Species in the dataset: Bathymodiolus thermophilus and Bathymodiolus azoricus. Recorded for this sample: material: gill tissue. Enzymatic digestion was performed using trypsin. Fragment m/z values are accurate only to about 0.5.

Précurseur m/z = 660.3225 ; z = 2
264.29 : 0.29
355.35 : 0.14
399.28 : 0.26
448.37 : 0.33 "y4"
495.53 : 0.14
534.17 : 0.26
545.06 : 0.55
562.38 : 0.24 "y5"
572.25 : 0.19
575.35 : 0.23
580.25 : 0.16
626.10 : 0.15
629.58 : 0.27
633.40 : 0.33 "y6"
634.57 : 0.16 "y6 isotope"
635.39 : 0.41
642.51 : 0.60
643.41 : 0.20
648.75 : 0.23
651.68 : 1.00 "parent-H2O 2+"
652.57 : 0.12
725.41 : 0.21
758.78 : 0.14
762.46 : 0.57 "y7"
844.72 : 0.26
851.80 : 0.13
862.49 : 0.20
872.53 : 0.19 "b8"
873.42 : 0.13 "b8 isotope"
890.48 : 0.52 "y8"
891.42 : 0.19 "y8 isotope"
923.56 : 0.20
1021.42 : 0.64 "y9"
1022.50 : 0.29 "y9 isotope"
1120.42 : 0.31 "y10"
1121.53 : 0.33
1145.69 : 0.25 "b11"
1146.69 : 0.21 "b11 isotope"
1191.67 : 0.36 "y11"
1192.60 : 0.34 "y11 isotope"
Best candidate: KAVMQEANSADR
Match probability: 99%
Alternative assignments: nothing close
Modifications: none | Elemental formula: C52H90N18O20S | Share of listed intensity explained: 52% | Observed mass: 1318.630 Da | Residues the ladder does not order: S9-D11